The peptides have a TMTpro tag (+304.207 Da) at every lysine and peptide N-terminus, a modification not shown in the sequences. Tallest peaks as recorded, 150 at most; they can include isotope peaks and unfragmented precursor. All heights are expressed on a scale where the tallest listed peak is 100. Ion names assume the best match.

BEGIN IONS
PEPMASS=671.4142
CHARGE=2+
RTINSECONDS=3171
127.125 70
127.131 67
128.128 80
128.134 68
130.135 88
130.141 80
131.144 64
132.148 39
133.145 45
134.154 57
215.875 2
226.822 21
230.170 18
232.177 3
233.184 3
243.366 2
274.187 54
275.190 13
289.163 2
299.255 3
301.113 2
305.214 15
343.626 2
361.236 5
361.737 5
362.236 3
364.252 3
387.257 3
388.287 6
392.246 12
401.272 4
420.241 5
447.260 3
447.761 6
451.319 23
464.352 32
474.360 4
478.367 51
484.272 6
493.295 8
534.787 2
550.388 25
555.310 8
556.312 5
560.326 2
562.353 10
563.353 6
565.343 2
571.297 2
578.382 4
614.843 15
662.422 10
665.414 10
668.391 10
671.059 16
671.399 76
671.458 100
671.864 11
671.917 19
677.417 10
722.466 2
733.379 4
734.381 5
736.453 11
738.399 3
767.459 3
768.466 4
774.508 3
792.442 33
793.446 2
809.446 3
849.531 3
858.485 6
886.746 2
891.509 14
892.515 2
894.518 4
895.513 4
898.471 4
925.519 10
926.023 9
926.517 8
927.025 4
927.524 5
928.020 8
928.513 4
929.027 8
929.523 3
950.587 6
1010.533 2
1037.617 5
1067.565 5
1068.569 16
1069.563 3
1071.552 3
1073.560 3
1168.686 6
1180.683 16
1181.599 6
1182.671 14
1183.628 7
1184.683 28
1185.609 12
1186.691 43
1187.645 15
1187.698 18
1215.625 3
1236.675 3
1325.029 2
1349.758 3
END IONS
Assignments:
| m/z | ion |
|---|---|
| 451.319 | y1 +K |
| 550.388 | y2 +V |
| 665.414 | y3 +D |
| 736.453 | y4 +A |
| 849.531 | y5 +L |
| 950.587 | y6 +T |
| 392.246 | b1 +S |
| 493.295 | b2 +T |
| 677.417 | b4 +LA |
| 792.442 | b5 +D |
| 891.509 | b6 +V |
| 364.252 | a1 |
| 578.382 | a3 |
| 305.214 | intact tag |
| 127.125 | reporter |
| 127.131 | reporter |
| 128.128 | reporter |
| 128.134 | reporter |
| 130.135 | reporter |
| 130.141 | reporter |
| 131.144 | reporter |
| 132.148 | reporter |
| 133.145 | reporter |
| 134.154 | reporter |
| 793.446 | b5 iso1 |
| 892.515 | b6 iso1 |
Best candidate: STLADVK (prob. 0.99)
Elemental formula: C47[13C]14H106N10[15N]4O18 | Calculated monoisotopic mass: 1340.8161 Da | Mass error: -1.6 ppm | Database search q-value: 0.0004 | Neutral mass: 1340.814 Da

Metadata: Digestion enzyme: trypsin. MS/MS acquired on Orbitrap Fusion Lumos.